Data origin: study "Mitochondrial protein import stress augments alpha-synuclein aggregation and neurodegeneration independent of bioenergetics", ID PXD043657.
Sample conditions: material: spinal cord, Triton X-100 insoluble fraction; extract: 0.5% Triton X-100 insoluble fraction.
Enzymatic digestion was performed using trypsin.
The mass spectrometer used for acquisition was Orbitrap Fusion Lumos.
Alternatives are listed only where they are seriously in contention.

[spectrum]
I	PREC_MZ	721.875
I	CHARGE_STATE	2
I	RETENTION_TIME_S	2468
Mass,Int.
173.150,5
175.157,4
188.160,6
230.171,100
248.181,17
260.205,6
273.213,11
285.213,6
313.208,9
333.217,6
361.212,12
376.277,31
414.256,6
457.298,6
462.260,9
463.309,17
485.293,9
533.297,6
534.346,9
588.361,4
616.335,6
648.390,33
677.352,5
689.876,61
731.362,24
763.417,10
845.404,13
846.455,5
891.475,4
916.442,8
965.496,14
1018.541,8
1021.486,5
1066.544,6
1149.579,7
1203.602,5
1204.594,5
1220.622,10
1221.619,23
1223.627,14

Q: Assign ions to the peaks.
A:
- y1 +K(+229.16), 376.277
- y2 +S, 463.309
- y3 +A, 534.346
- y4 +N, 648.390
- y5 +D, 763.417
- b1 +(+229.16)-M, 361.212
- b2 +T, 462.260
- b3 +A, 533.297
- y6-CH4SO, 846.455
- y8-CH4SO, 1018.541
- b4-CH4SO, 616.335
- b5-CH4SO, 731.362
- b6-CH4SO, 845.404
- b7-CH4SO, 916.442
- a1, 333.217
- parent-CH4SO++, 689.876
- tag ion, 230.171

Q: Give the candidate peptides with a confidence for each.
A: (+229.16)-MTAM(+15.99)DNASK(+229.16)
Confidence: 0.98

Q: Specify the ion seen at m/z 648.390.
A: The signal at m/z 648.390 corresponds to y4, namely the last 4 residues (NASK), charge 1+.